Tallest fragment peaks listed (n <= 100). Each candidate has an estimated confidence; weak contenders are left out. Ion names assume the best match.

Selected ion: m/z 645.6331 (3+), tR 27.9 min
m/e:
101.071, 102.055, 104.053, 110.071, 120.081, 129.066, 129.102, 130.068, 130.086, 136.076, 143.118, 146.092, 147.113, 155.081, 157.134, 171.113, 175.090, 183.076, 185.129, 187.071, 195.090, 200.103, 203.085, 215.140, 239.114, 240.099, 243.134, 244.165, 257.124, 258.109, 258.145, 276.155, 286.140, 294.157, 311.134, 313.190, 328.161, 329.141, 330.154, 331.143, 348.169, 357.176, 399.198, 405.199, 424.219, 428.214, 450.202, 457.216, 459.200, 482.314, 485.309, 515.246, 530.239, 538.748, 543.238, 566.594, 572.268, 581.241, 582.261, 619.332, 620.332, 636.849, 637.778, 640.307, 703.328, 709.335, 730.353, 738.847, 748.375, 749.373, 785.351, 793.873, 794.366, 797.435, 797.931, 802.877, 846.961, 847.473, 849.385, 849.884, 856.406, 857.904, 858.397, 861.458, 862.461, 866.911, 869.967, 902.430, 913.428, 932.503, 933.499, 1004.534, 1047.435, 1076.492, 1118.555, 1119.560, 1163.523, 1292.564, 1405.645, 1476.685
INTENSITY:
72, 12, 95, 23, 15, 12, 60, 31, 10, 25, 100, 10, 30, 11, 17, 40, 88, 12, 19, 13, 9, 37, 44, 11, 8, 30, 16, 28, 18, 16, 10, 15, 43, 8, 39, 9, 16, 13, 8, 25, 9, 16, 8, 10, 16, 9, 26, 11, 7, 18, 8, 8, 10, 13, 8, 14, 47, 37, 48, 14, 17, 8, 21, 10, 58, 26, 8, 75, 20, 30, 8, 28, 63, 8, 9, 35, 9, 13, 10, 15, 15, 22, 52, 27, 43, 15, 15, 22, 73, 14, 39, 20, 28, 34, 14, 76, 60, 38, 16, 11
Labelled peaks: {"101.071": "Imm-Q", "102.055": "Imm-E", "104.053": "Imm-M", "120.081": "Imm-F", "129.102": "y1-H2O", "130.068": "y2-NH3^2", "130.086": "y1-NH3", "136.076": "Imm-Y", "147.113": "y1", "157.134": "AL-CO internal", "175.090": "a2", "185.129": "AL internal", "200.103": "AQ internal", "203.085": "b2", "215.140": "LE-CO internal", "243.134": "LE internal", "257.124": "QQ internal", "258.145": "y2-H2O", "276.155": "y2", "313.190": "QAL internal", "328.161": "AQQ internal", "331.143": "b3", "399.198": "AQQA internal", "450.202": "y3", "457.216": "y7^2", "459.200": "b4", "530.239": "b5", "538.748": "y8^2", "581.241": "y4", "582.261": "y9^2", "637.778": "y10-H2O^2", "703.328": "y11^2", "709.335": "y5", "738.847": "y12^2", "793.873": "y13-H2O^2", "794.366": "y13-NH3^2", "802.877": "y13^2", "856.406": "y6", "857.904": "y14-H2O^2", "858.397": "y14-NH3^2", "866.911": "y14^2", "902.430": "y15^2", "913.428": "y7", "1076.492": "y8", "1163.523": "y9", "1292.564": "y10", "1405.645": "y11", "1476.685": "y12"}
Ranked matches:
1) MAQQALESYGFKMC(pam)EK 90%
PTMs: propionamide on C14; Chemical formula: C83H131N21O26S3; Theoretical neutral mass: 1933.8736 Da; Precursor error: +2.0 ppm; Backbone bonds with an ion: 15 of 15; Protein's organism: Akkermansia muciniphila; Neutral mass: 1933.877 Da

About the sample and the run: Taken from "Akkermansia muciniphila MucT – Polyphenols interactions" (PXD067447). Material from Akkermansia muciniphila ATCC BAA-835 was analysed. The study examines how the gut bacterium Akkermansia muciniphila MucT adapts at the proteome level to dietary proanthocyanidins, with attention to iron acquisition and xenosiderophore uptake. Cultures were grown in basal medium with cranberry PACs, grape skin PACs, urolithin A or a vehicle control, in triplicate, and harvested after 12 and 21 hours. The sample: strain: MucT (ATCC BAA-835); material: cells; medium: basal medium; treatment: vehicle control; time: 21 h. The digestion used trypsin. Instrument: Orbitrap Exploris 480 (fragmentation by HCD).